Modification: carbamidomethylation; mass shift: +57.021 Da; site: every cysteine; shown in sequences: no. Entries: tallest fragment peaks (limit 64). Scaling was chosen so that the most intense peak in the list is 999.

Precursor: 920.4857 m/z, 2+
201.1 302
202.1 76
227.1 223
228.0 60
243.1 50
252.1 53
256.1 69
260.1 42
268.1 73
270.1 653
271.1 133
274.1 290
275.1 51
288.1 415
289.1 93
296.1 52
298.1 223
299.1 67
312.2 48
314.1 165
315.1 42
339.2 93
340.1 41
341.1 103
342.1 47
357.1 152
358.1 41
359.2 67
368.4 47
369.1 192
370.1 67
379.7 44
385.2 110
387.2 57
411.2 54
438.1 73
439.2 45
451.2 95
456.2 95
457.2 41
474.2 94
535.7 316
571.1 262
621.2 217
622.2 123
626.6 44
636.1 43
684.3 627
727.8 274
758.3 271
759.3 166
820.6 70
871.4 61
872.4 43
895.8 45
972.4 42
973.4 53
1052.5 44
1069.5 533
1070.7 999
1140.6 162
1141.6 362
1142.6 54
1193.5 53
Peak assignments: y3 = 451.2 | y5 = 621.2 | y6 = 758.3 | y7 = 871.4 | y8 = 972.4 | y9 = 1069.5 | y9++ = 535.7 | y10 = 1140.6 | y12++ = 684.3 | y15++ = 820.6 | b2 = 201.1 | b3 = 288.1 | b4 = 387.2 | b5 = 474.2 | y9-NH3 = 1052.5 | b3-H2O = 270.1 | b4-H2O = 369.1 | b5-H2O = 456.2 | a3 = 260.1 | a4 = 359.2 | y10++ or b6 = 571.1 | b4-H2O 13C = 370.1 | y6 13C = 759.3 | y7 13C = 872.4
Call: TVSVSPEAPTLHGLFER 0.99
Modifications: none
Calculated mass: 1838.9527 Da
Error: +2.3 ppm
Cleavages seen: 11 of 16
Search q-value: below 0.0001
Source protein: Plipastatin synthase subunit C (ppsC, P39847)
Position in protein: 456-472
Measured neutral mass: 1838.957 Da

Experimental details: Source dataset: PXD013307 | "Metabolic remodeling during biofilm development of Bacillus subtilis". This one is from Bacillus subtilis subsp. subtilis NCIB 3610 = ATCC 6051 = DSM 10. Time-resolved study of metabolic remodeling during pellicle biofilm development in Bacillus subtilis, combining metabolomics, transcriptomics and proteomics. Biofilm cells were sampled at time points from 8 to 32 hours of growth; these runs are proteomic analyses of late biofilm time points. Experimental condition: strain: NCIB 3610; material: pellicle biofilm cells; time: 32 h. enzyme=trypsin. Fragmentation was carried out by HCD. Low-resolution MS/MS; allow 0.5 m/z on fragment masses.